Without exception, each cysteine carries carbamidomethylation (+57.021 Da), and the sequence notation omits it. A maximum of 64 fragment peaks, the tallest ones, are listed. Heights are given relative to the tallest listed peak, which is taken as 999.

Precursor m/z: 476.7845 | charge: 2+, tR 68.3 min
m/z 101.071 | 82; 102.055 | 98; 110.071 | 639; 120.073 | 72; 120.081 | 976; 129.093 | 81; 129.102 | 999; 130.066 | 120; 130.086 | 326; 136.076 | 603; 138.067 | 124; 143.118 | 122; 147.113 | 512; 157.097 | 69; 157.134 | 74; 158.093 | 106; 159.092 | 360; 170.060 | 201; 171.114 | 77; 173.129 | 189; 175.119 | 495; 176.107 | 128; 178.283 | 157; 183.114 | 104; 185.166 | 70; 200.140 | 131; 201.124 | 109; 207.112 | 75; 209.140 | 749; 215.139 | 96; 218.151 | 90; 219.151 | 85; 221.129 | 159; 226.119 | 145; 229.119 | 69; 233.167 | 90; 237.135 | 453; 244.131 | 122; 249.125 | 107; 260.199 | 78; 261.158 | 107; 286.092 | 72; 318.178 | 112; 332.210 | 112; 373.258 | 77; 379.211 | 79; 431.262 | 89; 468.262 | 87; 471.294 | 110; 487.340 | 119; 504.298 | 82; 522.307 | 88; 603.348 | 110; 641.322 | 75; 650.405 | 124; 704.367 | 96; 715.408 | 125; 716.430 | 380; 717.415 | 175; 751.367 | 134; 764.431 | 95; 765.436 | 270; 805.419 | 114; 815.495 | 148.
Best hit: HVLTALGNK, 99%
PTMs: none; Formula: C42H73N13O12; Share of listed intensity explained: 41%; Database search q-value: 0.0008; Order not shown by the fragments: T4-A5
Interpreted peaks: 110.071 [Imm-H]; 129.102 [y1-H2O+]; 130.086 [y1-NH3+]; 147.113 [y1+]; 209.140 [a2+]; 237.135 [b2+]; 244.131 [y2-NH3+]; 261.158 [y2+]; 318.178 [y3+]; 332.210 [b3-H2O+]; 431.262 [y4+]; 504.298 [b5-H2O+]; 522.307 [b5+]; 603.348 [y6+]; 716.430 [y7+]; 815.495 [y8+]

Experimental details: Conditions of this sample: organism: Diploria labyrinthiformis; material: coral nubbin (tissue with skeleton). The proteins underwent trypsin digestion. Measured on Orbitrap Fusion Lumos.